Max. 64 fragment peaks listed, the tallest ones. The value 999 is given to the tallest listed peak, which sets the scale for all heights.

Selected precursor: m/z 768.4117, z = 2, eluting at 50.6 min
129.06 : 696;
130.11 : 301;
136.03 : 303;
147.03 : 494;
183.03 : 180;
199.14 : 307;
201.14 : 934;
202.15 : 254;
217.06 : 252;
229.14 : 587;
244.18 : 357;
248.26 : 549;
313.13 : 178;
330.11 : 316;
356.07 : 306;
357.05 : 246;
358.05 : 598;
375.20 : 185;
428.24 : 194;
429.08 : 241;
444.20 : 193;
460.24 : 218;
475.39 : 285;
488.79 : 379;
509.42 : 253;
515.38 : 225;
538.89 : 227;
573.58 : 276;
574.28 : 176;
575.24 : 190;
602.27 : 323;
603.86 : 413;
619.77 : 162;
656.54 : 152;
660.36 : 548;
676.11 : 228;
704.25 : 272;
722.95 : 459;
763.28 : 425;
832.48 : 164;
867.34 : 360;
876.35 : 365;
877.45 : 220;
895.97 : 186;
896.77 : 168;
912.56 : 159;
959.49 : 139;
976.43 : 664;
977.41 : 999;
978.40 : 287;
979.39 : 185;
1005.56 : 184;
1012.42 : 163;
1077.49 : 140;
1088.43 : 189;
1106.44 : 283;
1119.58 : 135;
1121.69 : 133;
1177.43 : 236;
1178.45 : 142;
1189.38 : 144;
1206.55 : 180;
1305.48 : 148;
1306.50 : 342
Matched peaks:
147.03,y(1)+
248.26,y(2)+
460.24,y(4)+
575.24,y(5)+
763.28,y(7)+
876.35,y(8)+
1119.58,y(10)+
1206.55,y(11)+
603.86,y(11)++
217.06,b(2)+
330.11,b(3)+
538.89,b(10)++
129.06,y(1)-H2O+
199.14,b(2)-H2O+
660.36,b(6)+ or y(12)++
877.45,y(8)+ M+1
Interpretation: TDISDKITSDLVTK
ID confidence: 0.99
Theoretical neutral mass: 1534.8090 Da | Precursor error: -0.1 ppm | Share of listed intensity explained: 29% | Backbone bonds with an ion: 9 of 13 | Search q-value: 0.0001

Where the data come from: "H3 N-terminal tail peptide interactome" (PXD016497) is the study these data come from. Sampled organism(s): Xenopus laevis. The digest was prepared with trypsin. These are HCD spectra acquired on Orbitrap Fusion. The fragment scans are low resolution (about ±0.5 m/z).